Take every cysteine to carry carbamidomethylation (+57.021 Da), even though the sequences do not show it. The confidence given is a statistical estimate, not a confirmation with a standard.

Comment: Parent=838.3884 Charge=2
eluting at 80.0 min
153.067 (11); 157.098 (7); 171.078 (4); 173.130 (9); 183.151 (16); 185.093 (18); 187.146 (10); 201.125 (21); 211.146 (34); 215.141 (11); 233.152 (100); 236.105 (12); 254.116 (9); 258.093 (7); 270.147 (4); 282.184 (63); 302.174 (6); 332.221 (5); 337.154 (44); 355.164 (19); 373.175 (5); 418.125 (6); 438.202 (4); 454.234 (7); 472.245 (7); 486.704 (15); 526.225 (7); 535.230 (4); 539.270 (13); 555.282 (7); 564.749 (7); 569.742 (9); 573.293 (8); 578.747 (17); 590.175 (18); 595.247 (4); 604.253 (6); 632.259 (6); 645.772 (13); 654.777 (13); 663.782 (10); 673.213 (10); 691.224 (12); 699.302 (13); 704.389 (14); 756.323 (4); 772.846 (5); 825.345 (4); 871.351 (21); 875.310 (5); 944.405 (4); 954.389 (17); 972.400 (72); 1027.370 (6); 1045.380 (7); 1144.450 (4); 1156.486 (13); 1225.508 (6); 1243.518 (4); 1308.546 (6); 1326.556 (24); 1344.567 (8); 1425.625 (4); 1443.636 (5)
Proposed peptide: PLAPCCGDTPSSTVTL
Probability: 99%
Competing matches: none
Calculated mass: 1674.7593 Da
Bonds covered: 11 of 15
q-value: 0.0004
Residues whose order the peaks leave open: P1-L2, P4-C5, P10-S11, T15-L16
Interpreted peaks:
  157.098 int PS-CO
  173.130 int TV-CO
  183.151 a2
  185.093 int PS
  201.125 int TV
  211.146 b2
  215.141 y2-H2O
  233.152 y2
  258.093 int PC
  282.184 b3
  302.174 int TVT
  332.221 y3
  373.175 int TPSS
  418.125 int PCC
  472.245 int PSSTV
  539.270 b5
  573.293 int PSSTVT
  590.175 int PCCGD
  691.224 int PCCGDT
  699.302 b6
  704.389 y7
  756.323 b7
  871.351 b8
  944.405 a9
  954.389 b9-H2O
  972.400 b9
  1156.486 b11
  1225.508 b12-H2O
  1243.518 b12
  1326.556 b13-H2O
  1344.567 b13
  1425.625 b14-H2O
  1443.636 b14

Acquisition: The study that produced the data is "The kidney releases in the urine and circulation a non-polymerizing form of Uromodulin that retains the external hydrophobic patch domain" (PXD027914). This one is from Homo sapiens. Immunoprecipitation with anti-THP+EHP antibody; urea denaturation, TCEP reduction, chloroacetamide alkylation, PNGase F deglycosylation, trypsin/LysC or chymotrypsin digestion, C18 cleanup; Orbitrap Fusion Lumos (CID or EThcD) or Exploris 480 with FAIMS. Sample conditions: method: Orbitrap Fusion Lumos, chymotrypsin digest, EThcD. Digestion enzyme: chymotrypsin. Fragmented using HCD.